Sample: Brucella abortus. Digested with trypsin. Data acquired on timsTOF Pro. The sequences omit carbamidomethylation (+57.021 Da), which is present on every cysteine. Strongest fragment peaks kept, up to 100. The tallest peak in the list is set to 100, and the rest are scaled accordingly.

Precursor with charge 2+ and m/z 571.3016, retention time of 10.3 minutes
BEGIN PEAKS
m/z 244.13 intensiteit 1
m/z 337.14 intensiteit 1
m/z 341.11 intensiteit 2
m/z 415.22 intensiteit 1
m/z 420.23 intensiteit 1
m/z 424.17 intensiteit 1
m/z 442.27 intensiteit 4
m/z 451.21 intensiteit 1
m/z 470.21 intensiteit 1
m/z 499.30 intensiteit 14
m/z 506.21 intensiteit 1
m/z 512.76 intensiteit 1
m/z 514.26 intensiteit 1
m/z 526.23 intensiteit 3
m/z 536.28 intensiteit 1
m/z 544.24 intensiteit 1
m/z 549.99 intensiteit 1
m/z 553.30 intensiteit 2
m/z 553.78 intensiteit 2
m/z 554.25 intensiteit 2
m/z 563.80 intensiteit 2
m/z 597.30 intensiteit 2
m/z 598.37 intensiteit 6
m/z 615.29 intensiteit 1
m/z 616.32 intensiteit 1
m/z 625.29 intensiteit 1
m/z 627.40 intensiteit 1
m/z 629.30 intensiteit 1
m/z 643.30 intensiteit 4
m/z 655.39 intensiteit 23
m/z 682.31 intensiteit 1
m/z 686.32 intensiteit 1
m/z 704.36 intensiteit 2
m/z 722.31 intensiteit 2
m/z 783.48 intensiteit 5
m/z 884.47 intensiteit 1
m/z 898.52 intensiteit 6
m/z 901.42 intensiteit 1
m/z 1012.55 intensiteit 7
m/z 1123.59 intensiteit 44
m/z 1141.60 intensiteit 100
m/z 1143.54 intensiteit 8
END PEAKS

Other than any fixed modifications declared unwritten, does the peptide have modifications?
No, none to report.

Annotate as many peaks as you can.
{"precursor": 1141.60, "y7": 655.39, "y5": 499.30, "y10": 1012.55, "y9": 898.52, "y6": 598.37, "y8": 783.48, "b6": 643.30, "y4": 442.27, "b5-H2O": 526.23, "b3-H2O": 341.11, "b7-H2O": 682.31, "b6-H2O": 625.29, "b5": 544.24}

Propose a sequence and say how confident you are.
ENDKGVGPVAR
Chance of being right: 99%

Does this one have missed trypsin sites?
1, C-terminal to K4.